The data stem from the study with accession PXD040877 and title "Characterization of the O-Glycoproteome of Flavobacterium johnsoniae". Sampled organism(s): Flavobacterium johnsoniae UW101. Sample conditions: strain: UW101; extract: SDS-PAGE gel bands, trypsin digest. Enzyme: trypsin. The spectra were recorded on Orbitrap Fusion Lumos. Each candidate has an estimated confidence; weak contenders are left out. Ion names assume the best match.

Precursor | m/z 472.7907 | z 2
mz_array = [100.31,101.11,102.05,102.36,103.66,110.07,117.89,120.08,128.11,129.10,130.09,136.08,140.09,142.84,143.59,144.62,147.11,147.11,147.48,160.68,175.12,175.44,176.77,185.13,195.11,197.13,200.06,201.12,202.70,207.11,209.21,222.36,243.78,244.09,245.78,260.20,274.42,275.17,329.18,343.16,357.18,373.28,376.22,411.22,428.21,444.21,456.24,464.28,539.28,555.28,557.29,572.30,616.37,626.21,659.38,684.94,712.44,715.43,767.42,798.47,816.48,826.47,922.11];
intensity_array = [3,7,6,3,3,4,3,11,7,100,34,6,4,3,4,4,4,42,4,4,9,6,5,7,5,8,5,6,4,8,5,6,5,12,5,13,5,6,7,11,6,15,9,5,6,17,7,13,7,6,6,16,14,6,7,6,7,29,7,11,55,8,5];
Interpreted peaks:
y1 147.11
y2 260.20
y3 373.28
y5 616.37
y6 715.43
y7 816.48
b5 572.30
b7 798.47
y1-H2O 129.10
y1-NH3 130.09
b5-NH3 555.28
a1 101.11
precursor-NH3++ 464.28
internal TVQ 329.18
internal VQD 343.16
internal QDI 357.18
internal TVQD 444.21
internal VQDI 456.24
Possible sequences: {"KTVQDILK": "almost certain"}
Precursor error: -3.6 ppm | Explained intensity: 61% | Backbone bonds with an ion: 6 of 7 | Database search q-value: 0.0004 | Order not shown by the fragments: Q4-D5